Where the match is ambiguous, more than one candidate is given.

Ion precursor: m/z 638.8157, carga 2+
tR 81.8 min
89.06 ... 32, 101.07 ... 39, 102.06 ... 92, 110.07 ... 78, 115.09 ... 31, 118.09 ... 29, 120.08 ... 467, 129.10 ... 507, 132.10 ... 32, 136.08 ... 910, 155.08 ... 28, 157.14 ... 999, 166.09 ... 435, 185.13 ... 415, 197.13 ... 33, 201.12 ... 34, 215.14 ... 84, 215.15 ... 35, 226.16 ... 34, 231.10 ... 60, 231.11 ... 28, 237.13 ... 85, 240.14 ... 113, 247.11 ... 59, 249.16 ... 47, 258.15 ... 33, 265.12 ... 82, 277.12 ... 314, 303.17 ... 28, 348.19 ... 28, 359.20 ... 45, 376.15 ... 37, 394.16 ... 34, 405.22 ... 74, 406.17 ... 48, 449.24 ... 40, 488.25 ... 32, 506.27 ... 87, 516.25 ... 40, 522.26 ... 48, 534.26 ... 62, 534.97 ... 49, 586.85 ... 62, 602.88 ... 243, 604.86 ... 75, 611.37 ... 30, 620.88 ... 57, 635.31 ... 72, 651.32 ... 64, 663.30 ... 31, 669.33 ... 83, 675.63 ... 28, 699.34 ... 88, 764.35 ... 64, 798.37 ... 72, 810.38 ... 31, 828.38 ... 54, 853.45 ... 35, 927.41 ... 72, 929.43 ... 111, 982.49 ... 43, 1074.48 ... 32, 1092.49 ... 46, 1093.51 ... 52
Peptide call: ALYTEKFEEF - 99%
PTMs: none
Calculated monoisotopic mass: 1275.6023 Da
Cleavages seen: 7 of 9
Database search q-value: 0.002
Organism: Homo sapiens
Precursor neutral mass: 1275.617 Da
Stretches of unproven order: A1-L2, K6-F7
Peak labels: 166.09 y1, 699.34 y5, 828.38 y6, 929.43 y7, 1092.49 y8, 185.13 b2, 348.19 b3, 449.24 b4, 853.45 b7, 982.49 b8, 277.12 y2-H2O, 406.17 y3-H2O, 810.38 y6-H2O, 1074.48 y8-H2O, 157.14 a2, 231.10 int TE, 237.13 int YT-CO, 240.14 int EK-H2O, 247.11 int YT-H2O, 258.15 int EK, 265.12 int YT, 359.20 int TEK, 376.15 int YTE-H2O, 394.16 int YTE, 405.22 int EKF, 506.27 int TEKF, 522.26 int YTEK, 534.26 int EKFE, 102.06 imm E, 120.08 imm F, 136.08 imm Y, 1093.51 y8 13C

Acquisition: Sample organism: Homo sapiens. The sample: strain: HAP1; material: cultured cells; extract: HLA class I immunopeptides (W6/32 immunoprecipitation). Protease: none. The instrument was Q Exactive HF, and the fragmentation method was HCD.